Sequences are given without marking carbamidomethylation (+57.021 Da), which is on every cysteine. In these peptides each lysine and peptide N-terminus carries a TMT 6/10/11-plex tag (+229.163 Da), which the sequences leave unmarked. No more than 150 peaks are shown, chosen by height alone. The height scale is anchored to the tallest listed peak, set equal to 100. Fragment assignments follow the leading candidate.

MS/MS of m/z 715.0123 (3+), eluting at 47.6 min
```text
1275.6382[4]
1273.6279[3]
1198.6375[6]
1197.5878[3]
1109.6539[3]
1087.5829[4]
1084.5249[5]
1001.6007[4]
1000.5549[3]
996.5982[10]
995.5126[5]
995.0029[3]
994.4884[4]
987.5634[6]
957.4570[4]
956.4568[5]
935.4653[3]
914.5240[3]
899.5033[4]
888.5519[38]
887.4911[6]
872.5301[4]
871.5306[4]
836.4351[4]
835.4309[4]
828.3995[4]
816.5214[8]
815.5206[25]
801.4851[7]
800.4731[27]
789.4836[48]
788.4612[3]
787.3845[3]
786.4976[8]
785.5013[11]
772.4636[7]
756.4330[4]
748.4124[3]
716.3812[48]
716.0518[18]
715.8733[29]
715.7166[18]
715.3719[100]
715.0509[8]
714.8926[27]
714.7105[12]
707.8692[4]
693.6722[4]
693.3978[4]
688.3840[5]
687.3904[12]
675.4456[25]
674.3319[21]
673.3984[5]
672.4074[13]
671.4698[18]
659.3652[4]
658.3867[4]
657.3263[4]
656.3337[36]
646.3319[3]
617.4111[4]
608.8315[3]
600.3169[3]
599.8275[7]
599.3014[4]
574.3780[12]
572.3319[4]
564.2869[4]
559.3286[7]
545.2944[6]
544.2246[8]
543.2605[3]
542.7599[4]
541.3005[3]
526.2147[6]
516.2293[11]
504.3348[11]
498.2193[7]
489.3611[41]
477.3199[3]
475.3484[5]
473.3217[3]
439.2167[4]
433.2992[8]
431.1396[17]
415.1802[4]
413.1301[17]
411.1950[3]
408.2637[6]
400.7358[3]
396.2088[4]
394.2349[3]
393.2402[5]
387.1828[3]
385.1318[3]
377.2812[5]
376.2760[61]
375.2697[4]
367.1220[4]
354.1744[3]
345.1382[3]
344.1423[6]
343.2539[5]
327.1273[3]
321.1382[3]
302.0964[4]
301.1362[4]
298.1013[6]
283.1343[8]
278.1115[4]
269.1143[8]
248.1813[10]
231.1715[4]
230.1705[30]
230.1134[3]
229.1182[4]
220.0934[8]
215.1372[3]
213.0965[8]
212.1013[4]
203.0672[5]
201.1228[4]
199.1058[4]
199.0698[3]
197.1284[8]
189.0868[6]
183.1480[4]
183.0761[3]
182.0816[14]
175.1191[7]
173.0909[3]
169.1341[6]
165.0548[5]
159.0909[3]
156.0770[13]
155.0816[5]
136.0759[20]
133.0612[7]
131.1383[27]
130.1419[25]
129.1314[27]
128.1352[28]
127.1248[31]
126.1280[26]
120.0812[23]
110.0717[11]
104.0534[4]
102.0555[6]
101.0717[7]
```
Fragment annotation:
y1 182.0816
y2 269.1143
b2 545.2944
b3 674.3319
b5 828.3995
b6 956.4568
b7 1084.5249
b8 1197.5878
b3-18 656.3337
a3 646.3319
imm Q 101.0717
imm E 102.0555
imm Y 136.0759
imm W 159.0909
cleaved tag 230.1705
reporter 126.1280
reporter 127.1248
reporter 128.1352
reporter 129.1314
reporter 130.1419
reporter 131.1383
cleaved tag+i 231.1715
b6+i 957.4570
Possible identities:
1. WEEPGQQLYNVEATSY | 85%
PTMs: only the fixed ones; Molecular formula: C94[13C]4H140N21[15N]O32; Theoretical neutral mass: 2142.0109 Da; Precursor error: +2.0 ppm; Intensity explained: 23%; Backbone bonds with an ion: 8 of 15; Protein: Complement C3 (C3, P01026); Location: 1220-1235; Observed mass: 2142.015 Da; Termini: one end was not made by the enzyme

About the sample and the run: The sample was sourced from Rattus norvegicus. The digesting enzyme was trypsin. Instrument = Q Exactive HF; fragmentation = HCD.